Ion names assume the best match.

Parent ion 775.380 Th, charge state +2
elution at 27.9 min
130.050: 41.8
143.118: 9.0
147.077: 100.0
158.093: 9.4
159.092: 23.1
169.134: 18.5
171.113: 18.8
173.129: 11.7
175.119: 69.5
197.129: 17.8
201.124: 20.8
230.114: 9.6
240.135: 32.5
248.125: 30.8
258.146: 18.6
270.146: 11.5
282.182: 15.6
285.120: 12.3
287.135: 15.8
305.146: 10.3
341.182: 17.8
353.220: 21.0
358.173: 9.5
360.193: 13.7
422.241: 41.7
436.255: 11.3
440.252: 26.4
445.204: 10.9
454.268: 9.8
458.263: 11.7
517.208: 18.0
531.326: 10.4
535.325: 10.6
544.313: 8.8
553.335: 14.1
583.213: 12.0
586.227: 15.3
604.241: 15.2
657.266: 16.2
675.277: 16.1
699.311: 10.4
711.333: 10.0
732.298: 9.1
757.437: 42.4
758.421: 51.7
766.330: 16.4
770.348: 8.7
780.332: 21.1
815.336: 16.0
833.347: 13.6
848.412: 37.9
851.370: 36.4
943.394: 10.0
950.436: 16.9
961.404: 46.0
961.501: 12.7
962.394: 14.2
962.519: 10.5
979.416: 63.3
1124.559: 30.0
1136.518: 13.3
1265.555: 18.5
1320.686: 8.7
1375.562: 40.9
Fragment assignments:
* 130.050 = y1-NH3
* 143.118 = a2
* 147.077 = y1
* 171.113 = b2
* 230.114 = y2-H2O
* 240.135 = b3-H2O
* 248.125 = y2
* 258.146 = b3
* 287.135 = y3-H2O
* 305.146 = y3
* 353.220 = b4-H2O
* 358.173 = y4-H2O
* 440.252 = b5-H2O
* 445.204 = y5-H2O
* 458.263 = b5
* 517.208 = internal-PTSC(+57.02)A
* 553.335 = b6-H2O
* 604.241 = internal-PTSC(+57.02)AS
* 961.404 = y10-H2O
* 962.394 = y10-NH3
* 979.416 = y10
Proposed peptide: VASISLPTSC(+57.02)ASAGTQ
Posterior probability: 90%
Close rivals: none
Modified residues: carbamidomethylation on C10
Chemical formula: C63H108N18O25S
Theoretical neutral mass: 1548.7454 Da
Protein: Serine protease 1 (PRSS1, P00760)
Observed mass: 1548.745 Da
Specificity: one end was not made by the enzyme
Order not fixed by the main ion series: V1-A2, I4-S5, P7-A13

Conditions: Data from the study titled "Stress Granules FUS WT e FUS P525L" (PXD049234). The sample originates from Homo sapiens. Experimental condition: material: stress granule immunoprecipitate; genotype: FUS P525L; treatment: anti-GFP pull-down (GFP-G3BP1); stress: sodium arsenite 0.5 mM. The proteins had been digested by trypsin. The mass spectrometer used was Orbitrap Exploris 480, with HCD as the fragmentation method.